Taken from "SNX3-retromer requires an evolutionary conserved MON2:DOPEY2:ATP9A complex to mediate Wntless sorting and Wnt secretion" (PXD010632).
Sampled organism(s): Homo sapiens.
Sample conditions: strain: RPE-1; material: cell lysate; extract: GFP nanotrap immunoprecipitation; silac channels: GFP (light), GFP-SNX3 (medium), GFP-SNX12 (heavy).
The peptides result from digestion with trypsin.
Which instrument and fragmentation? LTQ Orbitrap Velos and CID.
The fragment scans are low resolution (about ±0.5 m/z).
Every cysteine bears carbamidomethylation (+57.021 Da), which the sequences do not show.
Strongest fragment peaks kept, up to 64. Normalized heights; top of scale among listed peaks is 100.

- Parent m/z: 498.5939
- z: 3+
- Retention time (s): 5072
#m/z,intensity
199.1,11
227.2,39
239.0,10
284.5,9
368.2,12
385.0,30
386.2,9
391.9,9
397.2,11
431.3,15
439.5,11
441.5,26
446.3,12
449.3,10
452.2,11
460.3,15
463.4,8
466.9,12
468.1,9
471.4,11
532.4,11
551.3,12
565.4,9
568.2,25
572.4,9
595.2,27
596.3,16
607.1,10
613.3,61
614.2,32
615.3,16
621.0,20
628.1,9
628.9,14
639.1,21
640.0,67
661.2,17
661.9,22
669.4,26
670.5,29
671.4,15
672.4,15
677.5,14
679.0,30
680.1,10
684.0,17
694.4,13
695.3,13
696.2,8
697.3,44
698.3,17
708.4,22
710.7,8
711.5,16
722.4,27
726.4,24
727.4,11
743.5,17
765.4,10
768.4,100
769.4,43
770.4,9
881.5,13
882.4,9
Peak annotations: b2 = 239.0, b3-H2O = 368.2, y6++ = 385.0, b3 = 386.2, y3 = 431.3, y7++ = 441.5, b9++ = 532.4, y4-NH3 = 551.3, b5 = 613.3, b5 13C = 614.2, y11++ = 679.0, y5 = 697.3, y5 13C = 698.3, b6-H2O = 708.4, b6 = 726.4, b6 13C = 727.4, y6 = 768.4, y6 13C = 769.4, y7 = 881.5
Putative peptide: HTFLNIAEHFEK[+8.0142]
Reliability: near certain
PTMs: a heavy SILAC label on K12
Formula: C63[13C]6H100N16[15N]2O19
Precursor mass error: +3.0 ppm
Bonds covered: 7 of 11
Observed mass: 1492.760 Da